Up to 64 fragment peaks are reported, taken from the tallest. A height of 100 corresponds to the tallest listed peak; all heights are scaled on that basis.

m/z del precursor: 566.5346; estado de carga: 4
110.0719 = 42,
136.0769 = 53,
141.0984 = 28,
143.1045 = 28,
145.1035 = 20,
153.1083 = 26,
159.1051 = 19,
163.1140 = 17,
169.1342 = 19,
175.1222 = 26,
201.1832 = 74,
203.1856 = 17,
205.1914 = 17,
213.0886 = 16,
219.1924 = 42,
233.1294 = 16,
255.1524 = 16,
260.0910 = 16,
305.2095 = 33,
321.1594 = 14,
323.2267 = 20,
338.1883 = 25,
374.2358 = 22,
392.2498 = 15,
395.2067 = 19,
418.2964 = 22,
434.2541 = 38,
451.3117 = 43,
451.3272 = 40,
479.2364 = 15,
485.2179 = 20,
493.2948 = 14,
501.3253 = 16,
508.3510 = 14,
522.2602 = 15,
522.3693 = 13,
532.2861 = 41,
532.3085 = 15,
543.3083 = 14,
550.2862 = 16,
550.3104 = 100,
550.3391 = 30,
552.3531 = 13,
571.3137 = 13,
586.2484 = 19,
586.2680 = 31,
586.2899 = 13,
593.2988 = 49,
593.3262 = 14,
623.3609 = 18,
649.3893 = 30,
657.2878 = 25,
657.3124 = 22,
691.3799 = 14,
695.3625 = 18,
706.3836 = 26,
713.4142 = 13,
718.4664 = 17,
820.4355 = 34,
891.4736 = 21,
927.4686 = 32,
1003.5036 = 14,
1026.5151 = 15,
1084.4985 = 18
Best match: [iTRAQ8plex]-STGVDGSGDVEANLATM[Oxidation]YR - 0.99
Molecular formula: C86[13C]7H151N26[15N]O36S
Mass error: +15.5 ppm
Intensity explained: 29%
Marked peaks: {"b3+": 550.3104, "immonium Y": 136.0769, "y7-CH4SO+": 820.4355, "y4+": 586.2680, "b4+": 649.3893, "y1+": 175.1222, "y2+": 338.1883, "y5+": 657.3124, "y8-CH4SO+": 891.4736, "y3+": 485.2179, "y9+": 1084.4985, "internal DGS": 260.0910, "b3-H2O+": 532.3085, "b1+": 392.2498, "y2-NH3+": 321.1594, "b2+": 493.2948}

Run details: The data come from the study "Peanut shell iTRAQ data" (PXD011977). In terms of species, the sample is from Arachis hypogaea. Experimental condition: run type: fraction series; material: shell; extract: high-pH reversed-phase peptide fraction; itraq channels: mixed treatment conditions. Protein digestion was performed with trypsin. Spectra were acquired on TripleTOF 5600.